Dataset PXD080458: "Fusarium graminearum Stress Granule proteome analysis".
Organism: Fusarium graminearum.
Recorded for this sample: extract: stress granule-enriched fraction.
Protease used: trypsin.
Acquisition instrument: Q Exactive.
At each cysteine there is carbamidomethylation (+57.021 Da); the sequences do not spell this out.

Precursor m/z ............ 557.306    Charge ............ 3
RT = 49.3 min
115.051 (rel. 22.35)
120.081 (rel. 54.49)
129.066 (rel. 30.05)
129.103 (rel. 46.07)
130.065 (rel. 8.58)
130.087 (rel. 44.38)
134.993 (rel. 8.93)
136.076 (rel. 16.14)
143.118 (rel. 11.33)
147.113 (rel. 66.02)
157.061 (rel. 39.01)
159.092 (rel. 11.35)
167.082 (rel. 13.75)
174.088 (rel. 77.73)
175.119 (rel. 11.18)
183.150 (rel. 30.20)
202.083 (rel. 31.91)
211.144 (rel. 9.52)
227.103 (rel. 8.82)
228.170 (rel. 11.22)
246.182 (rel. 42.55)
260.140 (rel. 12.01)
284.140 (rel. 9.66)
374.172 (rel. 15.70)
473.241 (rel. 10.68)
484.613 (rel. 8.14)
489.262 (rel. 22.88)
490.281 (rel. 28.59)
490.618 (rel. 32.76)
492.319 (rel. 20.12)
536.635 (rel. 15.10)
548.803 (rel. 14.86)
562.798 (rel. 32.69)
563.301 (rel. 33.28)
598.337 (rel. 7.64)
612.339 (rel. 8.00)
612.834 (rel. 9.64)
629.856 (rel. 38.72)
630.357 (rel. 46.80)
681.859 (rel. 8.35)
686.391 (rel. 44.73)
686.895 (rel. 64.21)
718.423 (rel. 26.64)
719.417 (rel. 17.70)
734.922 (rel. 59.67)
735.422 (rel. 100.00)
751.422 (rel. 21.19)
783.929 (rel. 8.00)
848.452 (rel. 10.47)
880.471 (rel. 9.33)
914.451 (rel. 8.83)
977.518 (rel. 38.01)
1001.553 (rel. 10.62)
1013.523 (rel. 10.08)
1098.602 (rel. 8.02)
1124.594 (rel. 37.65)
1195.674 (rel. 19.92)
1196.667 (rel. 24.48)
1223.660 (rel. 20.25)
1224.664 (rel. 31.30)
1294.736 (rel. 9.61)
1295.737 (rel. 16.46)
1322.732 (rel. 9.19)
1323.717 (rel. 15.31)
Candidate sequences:
* NSPLTRPWPEFVVK [99%]
Matched intensity: 54%
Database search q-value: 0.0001
Observed mass: 1668.896 Da
Order taken from the database: N1-S2, T5-R6, P7-E10, F11-V12
Peak assignments: 120.081 = immonium F | 129.103 = y(1)-H2O | 130.087 = y(1)-NH3 | 147.113 = y(1) | 159.092 = immonium W | 174.088 = a(2) | 202.083 = b(2) | 228.170 = y(2)-H2O | 246.182 = y(2) | 374.172 = int(PEF) | 473.241 = int(PEFV) | 490.281 = y(12)^3 | 490.618 = y(12)^3+i | 492.319 = y(4) | 629.856 = y(10)^2 | 630.357 = y(10)^2+i | 686.391 = y(11)^2 | 686.895 = y(11)^2+i | 734.922 = y(12)^2 | 735.422 = y(12)^2+i | 1001.553 = y(8)